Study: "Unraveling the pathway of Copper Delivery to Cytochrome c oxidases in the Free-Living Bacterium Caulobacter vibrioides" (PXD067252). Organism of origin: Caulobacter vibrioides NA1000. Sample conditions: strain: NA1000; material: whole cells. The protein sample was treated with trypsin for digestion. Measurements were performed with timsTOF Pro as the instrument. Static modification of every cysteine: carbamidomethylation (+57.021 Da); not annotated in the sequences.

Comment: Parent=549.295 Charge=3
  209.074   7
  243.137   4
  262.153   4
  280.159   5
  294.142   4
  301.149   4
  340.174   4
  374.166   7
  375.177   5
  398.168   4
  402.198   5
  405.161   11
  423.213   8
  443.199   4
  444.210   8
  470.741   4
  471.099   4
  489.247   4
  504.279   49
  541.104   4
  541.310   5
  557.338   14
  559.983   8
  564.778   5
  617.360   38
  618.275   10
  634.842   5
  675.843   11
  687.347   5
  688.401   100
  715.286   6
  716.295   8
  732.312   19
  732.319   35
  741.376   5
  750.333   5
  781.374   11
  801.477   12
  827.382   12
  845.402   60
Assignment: KGN(+0.98)TSENLIALLESR (confidence 95%)
Calculated mass: 1644.8683 Da | Source protein: Small ribosomal subunit protein uS4 (rpsD, B8H053) | Residues: 81-95 | Protein's organism: Caulobacter vibrioides | Precursor neutral mass: 1644.863 Da
Fragment annotation:
ion	m/z
y6	688.401
b8	845.402
y4	504.279
y5	617.360
b7	732.319
b8-H2O	827.382
y7	801.477
b6	618.275
int(SENL)	444.210
y3-NH3	374.166
b7-NH3	715.286
b4	402.198
y2	262.153
b3	301.149
b9-H2O++	470.741